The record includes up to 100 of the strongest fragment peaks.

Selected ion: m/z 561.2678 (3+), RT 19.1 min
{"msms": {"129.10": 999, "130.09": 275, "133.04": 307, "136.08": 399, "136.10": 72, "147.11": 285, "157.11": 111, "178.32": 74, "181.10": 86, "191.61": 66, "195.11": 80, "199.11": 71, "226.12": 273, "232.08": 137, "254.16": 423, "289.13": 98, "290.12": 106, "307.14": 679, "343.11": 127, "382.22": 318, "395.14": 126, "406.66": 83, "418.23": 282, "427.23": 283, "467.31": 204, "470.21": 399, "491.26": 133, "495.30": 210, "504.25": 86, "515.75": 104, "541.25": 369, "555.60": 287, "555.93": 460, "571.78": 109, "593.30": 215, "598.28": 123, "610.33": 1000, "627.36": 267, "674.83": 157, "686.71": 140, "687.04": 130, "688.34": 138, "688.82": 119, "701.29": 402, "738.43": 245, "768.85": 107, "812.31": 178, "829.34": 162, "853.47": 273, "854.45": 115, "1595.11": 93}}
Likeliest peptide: RPQLDKDQC(cam)AYC(cam)K [99%]
Modifications: carbamidomethylation on C9 and carbamidomethylation on C12
Formula: C69H112N22O23S2
Theoretical neutral mass: 1680.7712 Da
Error: +6.2 ppm
Matched intensity: 80%
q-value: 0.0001
Order not shown by the fragments: R1-P2
Explained peaks: y1-H2O 129.10 | y1-NH3 130.09 | imm(C(cam)) 133.04 | imm(Y) 136.08 | y1 147.11 | b3 2+ 191.61 | internal PQ 226.12 | internal C(cam)A 232.08 | b2 254.16 | y2-H2O 289.13 | y2-NH3 290.12 | y2 307.14 | b3 382.22 | internal C(cam)AY 395.14 | y6-NH3 2+ 406.66 | b7-H2O 2+ 418.23 | b7 2+ 427.23 | a4 467.31 | y3 470.21 | b8 2+ 491.26 | b4 495.30 | y4 541.25 | parent-NH3 3+ 555.60 | parent-NH3 3+ 13C 555.93 | b5-NH3 593.30 | b10-NH3 2+ 598.28 | b5 610.33 | b11 2+ 688.34 | b6 738.43 | y6-NH3 812.31 | y6 829.34 | b7 853.47

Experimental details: Source species: Mus musculus. Conditions of this sample: strain: RAW 264.7; material: histones from macrophage cell nuclei; extract: acid extraction, chemical acetylation with 13C4,D6-acetic anhydride, tryptic digest; method: nano-LC-MS/MS, Orbitrap, DDA with inclusion list. Proteolysis: trypsin. These are HCD spectra.